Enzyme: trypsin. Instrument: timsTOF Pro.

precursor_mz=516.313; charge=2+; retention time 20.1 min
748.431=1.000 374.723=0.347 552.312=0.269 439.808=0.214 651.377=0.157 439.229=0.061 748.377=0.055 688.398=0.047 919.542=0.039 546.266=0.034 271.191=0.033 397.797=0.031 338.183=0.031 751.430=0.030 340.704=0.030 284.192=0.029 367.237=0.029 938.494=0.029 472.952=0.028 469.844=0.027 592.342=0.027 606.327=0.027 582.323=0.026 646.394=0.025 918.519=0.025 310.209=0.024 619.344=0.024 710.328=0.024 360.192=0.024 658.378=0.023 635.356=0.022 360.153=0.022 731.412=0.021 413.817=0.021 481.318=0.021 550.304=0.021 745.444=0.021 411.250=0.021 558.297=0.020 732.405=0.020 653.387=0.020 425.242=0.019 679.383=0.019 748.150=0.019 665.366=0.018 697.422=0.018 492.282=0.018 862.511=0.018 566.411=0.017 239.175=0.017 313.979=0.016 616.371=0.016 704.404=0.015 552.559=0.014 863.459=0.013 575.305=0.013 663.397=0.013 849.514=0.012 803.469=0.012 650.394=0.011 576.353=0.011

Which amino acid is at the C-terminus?
Arginine, symbol R.

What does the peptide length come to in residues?
The peptide is 9 residues long.

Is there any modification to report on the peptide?
No.

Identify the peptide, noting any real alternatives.
- LGIPVITYR [confident, 98%]

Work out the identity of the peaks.
748.431 y6, 374.723 y6++, 552.312 y4, 651.377 y5, 439.229 y3, 338.183 y2, 284.192 b3, 310.209 internal IPV, 731.412 y6-NH3

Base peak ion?
The peak at m/z 748.431 is y6: the last 6 residues (PVITYR), charge 1+.